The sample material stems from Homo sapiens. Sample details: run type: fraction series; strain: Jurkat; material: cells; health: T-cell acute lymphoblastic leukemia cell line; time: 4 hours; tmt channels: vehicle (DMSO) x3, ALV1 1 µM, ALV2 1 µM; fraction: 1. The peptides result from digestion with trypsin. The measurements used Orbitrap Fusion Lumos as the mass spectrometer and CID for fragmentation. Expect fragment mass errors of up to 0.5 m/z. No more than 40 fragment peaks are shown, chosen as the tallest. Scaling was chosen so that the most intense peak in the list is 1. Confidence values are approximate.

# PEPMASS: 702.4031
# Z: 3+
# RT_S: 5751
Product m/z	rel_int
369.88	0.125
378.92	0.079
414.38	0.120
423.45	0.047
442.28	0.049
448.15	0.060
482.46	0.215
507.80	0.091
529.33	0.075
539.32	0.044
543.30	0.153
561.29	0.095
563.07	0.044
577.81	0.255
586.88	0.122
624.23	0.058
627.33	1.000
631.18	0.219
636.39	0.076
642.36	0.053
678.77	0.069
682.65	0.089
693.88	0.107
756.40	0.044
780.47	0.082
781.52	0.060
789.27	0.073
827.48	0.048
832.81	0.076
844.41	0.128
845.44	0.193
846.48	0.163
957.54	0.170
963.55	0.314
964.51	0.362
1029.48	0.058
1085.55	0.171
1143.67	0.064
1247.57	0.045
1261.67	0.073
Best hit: (tmt)-IASATTAPSIPSHLSPGLR
P(correct): 0.90
Lower-ranked matches: none
Chemical formula: C90[13C]4H158N25[15N]O28; Calculated mass: 2104.1843 Da; Bond coverage: 7 of 18; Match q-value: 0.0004; From protein: Mitogen-activated protein kinase kinase kinase 1 (MAP3K1, Q13233); Residues whose order the peaks leave open: I1-A2, S3-A7, P8-S9, P11-H13, P16-R19
Fragment annotation:
ion	m/z
b2	414.38
y4	442.28
y9++	482.46
y5	529.33
b10-H2O++	563.07
y12++	631.18
y6	642.36
b6-H2O	756.40
b14++	789.27
b7-H2O	827.48
b15++	832.81
b7	845.44
b18-H2O++ or b18-NH3++	957.54
y9	963.55
b9	1029.48